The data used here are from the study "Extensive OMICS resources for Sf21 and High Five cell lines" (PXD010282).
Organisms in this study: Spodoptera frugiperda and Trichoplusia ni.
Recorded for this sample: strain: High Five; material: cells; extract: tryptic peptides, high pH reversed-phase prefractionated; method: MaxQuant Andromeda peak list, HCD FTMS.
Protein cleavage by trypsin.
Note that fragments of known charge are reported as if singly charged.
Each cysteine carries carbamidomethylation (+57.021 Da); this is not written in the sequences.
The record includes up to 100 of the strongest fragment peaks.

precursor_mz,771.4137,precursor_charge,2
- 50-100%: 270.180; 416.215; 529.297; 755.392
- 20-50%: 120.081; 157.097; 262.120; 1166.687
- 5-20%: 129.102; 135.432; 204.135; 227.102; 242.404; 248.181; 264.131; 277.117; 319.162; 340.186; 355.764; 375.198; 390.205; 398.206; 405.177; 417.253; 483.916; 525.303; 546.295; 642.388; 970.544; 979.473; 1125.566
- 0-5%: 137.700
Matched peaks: y2 +GK (204.135) | y3 +D (319.162) | y4 +P (416.215) | y5 +I (529.297) | y7 +PE (755.392) | y10 +EQI (1125.566) | b1 +(carb)-L (157.097) | b2 +L (270.180) | b3 +F (417.253) | b4 +E (546.295) | y4-H2O (398.206) | a1 (129.102) | PE internal (227.102) | FE internal (277.117) | IPE internal (340.186) | LFE internal (390.205) | FEQ internal (405.177) | imm F (120.081)
Sequence: (carb)-LLFEQIPEIPDGK
Probability: 90%
PTMs: carbamylation on the N-terminus; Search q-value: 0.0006; Order not shown by the fragments: Q5-I6, P7-E8, G12-K13